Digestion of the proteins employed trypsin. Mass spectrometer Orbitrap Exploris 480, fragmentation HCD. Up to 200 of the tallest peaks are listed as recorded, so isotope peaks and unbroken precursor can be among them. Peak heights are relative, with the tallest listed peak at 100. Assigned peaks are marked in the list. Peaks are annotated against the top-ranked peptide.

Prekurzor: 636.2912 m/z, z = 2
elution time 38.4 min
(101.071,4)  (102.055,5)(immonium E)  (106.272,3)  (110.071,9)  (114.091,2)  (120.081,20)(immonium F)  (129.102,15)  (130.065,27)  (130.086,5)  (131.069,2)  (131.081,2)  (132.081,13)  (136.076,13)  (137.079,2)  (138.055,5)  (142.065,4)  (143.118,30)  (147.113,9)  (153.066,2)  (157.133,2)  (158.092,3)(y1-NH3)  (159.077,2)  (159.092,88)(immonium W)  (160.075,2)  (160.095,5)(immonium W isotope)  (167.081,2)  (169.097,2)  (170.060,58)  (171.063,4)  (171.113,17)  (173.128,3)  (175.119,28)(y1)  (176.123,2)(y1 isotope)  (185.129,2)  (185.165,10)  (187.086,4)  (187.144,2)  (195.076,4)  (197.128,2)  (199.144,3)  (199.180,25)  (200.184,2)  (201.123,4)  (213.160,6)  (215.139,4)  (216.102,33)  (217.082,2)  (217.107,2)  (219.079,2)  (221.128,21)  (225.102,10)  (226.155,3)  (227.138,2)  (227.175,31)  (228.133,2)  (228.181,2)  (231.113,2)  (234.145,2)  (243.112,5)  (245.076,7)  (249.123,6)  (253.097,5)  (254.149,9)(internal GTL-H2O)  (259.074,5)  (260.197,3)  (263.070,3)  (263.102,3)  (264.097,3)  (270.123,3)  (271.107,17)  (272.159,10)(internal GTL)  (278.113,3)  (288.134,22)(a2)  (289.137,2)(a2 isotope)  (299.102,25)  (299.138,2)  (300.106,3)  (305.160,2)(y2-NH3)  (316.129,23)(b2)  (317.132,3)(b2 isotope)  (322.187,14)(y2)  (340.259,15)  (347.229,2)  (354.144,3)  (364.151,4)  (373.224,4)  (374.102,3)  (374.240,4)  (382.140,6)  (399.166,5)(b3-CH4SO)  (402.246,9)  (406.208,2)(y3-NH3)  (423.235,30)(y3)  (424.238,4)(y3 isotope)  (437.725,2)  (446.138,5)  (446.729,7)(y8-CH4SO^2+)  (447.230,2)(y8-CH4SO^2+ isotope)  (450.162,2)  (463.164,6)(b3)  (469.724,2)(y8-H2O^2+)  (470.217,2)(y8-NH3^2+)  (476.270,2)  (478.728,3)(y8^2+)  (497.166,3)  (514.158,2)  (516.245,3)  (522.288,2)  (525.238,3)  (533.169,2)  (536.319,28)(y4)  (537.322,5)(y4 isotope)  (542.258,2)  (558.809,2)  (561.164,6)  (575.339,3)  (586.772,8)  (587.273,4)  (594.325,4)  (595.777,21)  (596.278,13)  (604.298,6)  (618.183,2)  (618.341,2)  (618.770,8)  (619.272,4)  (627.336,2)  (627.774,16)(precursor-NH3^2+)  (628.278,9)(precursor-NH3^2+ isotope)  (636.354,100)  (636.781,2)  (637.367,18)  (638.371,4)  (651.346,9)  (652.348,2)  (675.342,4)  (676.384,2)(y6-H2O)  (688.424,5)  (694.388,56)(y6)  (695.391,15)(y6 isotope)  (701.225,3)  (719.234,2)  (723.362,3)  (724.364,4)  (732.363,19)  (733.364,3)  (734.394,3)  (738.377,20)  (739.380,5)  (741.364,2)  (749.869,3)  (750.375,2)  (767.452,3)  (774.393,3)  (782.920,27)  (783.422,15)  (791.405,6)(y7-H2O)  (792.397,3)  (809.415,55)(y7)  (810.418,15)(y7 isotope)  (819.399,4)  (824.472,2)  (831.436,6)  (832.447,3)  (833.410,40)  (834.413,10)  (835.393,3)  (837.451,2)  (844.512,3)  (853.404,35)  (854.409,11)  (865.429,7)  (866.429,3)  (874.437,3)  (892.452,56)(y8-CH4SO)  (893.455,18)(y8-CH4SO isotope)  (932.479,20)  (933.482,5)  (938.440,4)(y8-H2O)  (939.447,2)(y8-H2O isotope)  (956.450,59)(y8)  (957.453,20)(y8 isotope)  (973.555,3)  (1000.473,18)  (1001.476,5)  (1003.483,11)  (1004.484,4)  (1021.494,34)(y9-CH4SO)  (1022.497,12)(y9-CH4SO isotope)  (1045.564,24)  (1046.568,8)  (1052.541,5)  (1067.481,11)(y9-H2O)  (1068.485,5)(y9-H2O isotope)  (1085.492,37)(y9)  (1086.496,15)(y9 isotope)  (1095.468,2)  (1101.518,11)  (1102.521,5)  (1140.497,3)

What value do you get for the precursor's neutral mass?
1270.568 Da, obtained as 2 × (m/z − 1.00728).

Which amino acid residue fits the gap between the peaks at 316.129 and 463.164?
The residue mass of methionine (M) with oxidation is 147.035, which matches the gap of 147.035.

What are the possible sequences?
WEM[+15.9949]DGTLTFR, probability 99%

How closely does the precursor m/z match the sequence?
Calculated m/z 636.2899 implies an error of +2.1 ppm.

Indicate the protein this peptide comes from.
Fumarate reductase iron-sulfur subunit (C0Q91_20820, A0A3S4EG36, Streptomyces albidoflavus), residues 60 to 69 (not unique: other genes encoding it, 1).

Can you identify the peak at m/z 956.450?
Ion: y8. m/z: 956.450. Corresponds to the last 8 residues (MDGTLTFR), charge 1+.

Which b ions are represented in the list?
b2 and b3.